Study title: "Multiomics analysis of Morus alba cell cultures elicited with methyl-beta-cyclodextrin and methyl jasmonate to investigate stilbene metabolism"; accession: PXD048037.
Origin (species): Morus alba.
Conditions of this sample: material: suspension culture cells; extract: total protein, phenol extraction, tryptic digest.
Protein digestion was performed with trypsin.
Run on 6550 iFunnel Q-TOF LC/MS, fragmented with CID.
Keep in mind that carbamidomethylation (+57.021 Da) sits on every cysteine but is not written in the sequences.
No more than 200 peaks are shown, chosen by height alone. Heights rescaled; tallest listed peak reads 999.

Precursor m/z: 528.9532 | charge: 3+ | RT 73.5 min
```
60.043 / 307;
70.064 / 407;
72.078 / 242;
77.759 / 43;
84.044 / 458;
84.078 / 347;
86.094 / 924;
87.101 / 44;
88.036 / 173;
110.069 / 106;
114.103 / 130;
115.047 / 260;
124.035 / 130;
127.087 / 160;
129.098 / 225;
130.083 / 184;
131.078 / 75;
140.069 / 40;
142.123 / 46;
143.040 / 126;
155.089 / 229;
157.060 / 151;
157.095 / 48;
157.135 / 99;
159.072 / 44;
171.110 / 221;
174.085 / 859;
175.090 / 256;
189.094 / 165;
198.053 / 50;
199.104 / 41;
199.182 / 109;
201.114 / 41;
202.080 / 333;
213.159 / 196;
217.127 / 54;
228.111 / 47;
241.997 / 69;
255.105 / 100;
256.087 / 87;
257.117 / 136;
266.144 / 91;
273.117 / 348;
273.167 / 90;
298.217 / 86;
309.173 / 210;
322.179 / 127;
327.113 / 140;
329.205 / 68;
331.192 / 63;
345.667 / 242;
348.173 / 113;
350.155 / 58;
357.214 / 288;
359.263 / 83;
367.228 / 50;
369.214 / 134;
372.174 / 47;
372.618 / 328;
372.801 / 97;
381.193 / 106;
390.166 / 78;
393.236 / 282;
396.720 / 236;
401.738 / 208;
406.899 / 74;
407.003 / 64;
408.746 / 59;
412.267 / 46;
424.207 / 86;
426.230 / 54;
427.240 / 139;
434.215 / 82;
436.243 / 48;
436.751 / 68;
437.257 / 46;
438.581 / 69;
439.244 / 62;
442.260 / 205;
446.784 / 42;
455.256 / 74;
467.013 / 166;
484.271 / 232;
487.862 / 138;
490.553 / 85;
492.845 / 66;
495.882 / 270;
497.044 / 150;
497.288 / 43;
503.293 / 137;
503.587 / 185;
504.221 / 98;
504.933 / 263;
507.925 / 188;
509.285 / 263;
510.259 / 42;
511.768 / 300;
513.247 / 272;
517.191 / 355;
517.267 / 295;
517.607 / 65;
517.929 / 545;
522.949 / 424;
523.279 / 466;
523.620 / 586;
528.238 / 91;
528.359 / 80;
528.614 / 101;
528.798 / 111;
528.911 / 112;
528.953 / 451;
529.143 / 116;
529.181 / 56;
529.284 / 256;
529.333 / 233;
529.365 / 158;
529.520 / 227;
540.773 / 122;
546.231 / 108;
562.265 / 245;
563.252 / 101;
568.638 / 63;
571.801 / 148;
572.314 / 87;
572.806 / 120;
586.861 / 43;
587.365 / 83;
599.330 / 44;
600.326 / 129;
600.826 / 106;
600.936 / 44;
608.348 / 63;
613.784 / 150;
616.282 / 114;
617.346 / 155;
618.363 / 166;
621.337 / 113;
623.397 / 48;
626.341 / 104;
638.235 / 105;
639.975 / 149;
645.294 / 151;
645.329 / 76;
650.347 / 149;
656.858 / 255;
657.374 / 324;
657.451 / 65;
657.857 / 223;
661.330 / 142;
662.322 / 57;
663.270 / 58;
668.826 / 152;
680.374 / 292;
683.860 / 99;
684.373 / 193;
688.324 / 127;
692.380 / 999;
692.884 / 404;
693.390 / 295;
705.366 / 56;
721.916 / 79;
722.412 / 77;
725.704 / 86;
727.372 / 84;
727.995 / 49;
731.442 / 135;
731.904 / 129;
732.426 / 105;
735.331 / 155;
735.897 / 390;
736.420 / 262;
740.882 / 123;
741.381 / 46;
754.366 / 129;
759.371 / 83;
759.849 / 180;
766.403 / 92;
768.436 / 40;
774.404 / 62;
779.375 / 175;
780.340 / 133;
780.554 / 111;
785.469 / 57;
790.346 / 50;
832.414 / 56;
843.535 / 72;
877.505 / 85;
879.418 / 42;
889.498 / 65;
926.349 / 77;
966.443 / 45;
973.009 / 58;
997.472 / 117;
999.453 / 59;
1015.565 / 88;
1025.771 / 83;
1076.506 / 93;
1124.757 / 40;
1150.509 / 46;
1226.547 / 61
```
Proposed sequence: NSAAVHQFLEELVK (confident)
Modified residues: none
Molecular formula: C71H113N19O22
Calculated mass: 1583.8308 Da
Precursor error: +4.4 ppm
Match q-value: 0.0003
Identified fragments: Imm-S 60.043, Imm-V 72.078, Imm-E-H2O 84.044, Imm-L/I 86.094, Imm-H 110.069, y1-NH3 130.083, a2 174.085, a2 isotope 175.090, b2 202.080, b3-H2O 255.105, b3-NH3 256.087, b3 273.117, y5++ 309.173, b7-H2O++ 345.667, y6-NH3++ 357.214, y3 359.263, LEE internal 372.174, y7++ 439.244, y8++ 503.293, parent-H2O+++ 522.949, parent-NH3+++ 523.279, b6-H2O 562.265, b6-NH3 563.252, y9++ 571.801, y5-H2O 599.330, y5-NH3 600.326, b11++ 613.784, y5 617.346, y10++ 621.337, y11++ 656.858, b12-H2O++ 661.330, y12-NH3++ 683.860, y12++ 692.380, y12++ isotope 692.884, y12++ 2nd isotope 693.390, y13-NH3++ 727.372, y13++ 735.897, y7 877.505, b11 1226.547